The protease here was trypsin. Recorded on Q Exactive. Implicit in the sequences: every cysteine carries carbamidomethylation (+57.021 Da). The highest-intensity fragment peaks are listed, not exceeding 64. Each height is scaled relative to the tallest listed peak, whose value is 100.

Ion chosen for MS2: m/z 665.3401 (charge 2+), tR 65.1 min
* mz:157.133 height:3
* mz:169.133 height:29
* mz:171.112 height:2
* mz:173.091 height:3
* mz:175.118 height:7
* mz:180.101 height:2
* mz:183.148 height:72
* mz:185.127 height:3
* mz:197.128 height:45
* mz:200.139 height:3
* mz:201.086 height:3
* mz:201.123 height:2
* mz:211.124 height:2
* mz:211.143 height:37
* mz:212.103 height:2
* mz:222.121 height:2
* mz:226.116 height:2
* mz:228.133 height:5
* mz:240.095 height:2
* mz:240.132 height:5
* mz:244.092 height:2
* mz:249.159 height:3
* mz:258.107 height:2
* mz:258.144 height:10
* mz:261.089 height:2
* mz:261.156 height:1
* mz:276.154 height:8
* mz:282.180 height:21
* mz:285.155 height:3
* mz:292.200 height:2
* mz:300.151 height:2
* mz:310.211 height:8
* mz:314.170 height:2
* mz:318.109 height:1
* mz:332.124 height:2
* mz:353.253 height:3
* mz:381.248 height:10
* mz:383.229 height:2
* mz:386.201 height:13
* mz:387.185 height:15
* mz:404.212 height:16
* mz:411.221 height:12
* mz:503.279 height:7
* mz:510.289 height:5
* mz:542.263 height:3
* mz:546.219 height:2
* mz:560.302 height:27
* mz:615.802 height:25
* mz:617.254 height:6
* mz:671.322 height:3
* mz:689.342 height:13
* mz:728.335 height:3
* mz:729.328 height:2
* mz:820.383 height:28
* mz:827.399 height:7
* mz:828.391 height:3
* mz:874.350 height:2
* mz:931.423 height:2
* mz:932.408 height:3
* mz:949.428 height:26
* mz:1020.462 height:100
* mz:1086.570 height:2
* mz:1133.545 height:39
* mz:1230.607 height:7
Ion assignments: none
Match: unassigned
Measured neutral mass: 1328.666 Da